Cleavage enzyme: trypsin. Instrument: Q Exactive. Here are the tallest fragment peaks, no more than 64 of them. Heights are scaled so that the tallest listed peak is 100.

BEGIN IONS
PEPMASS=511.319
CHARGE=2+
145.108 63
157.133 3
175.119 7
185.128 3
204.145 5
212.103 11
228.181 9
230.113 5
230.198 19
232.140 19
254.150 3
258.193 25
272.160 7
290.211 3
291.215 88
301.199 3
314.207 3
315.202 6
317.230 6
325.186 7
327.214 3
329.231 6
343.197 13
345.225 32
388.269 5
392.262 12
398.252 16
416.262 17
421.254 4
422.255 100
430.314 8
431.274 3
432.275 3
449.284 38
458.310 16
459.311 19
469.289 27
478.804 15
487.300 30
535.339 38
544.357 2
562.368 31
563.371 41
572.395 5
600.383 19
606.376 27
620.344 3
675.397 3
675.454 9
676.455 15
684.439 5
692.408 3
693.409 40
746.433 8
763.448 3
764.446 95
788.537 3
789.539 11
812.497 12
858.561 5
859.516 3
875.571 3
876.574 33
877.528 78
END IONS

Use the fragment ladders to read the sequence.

From precursor m/z 511.319 and charge 2+, the neutral mass comes to 1020.623 Da.

The y-ion series, read from the C-terminus, with a start of 19.018 (water plus a proton):
y1 291.215: +272.197 = K(+144.10)
y2 422.255: +131.040 = M
y3 535.339: +113.084 = L/I
y4 606.376: +71.037 = A
y5 693.409: +87.033 = S
y6 764.446: +71.037 = A
Final y -> MH+: 257.18 = L/I with the terminal +144.10

The b-ion series, read from the N-terminus, with a start of 1.007 (one proton):
b1 258.193: +257.186 = L/I with the terminal +144.10
b2 329.231: +71.038 = A
b3 416.262: +87.031 = S
b4 487.300: +71.038 = A
b5 600.383: +113.083 = L/I
Mass difference, last b ion to MH+ minus H2O: 403.24 = a gap that could be K(+144.10) + M

Peptide match [iTRAQ4plex]-IASAIMK[iTRAQ4plex]; calc. mass 1020.625 Da. The masses do not tell L from I, so that choice is not read from the ladders.

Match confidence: 99%
Assigned peaks: 291.215 -> y1 +K[iTRAQ4plex] | 422.255 -> y2 +M | 535.339 -> y3 +I | 606.376 -> y4 +A | 693.409 -> y5 +S | 764.446 -> y6 +A | 258.193 -> b1 +[iTRAQ4plex]-I | 329.231 -> b2 +A | 416.262 -> b3 +S | 487.300 -> b4 +A | 600.383 -> b5 +I | 675.397 -> y5-H2O | 746.433 -> y6-H2O | 398.252 -> b3-H2O | 469.289 -> b4-H2O | 230.198 -> a1 | 388.269 -> a3 | 157.133 -> AI-CO internal | 185.128 -> AI internal | 212.103 -> ASA-H2O internal | 230.113 -> ASA internal | 254.150 -> SAI-H2O internal | 272.160 -> SAI internal | 343.197 -> ASAI internal | 145.108 -> intact tag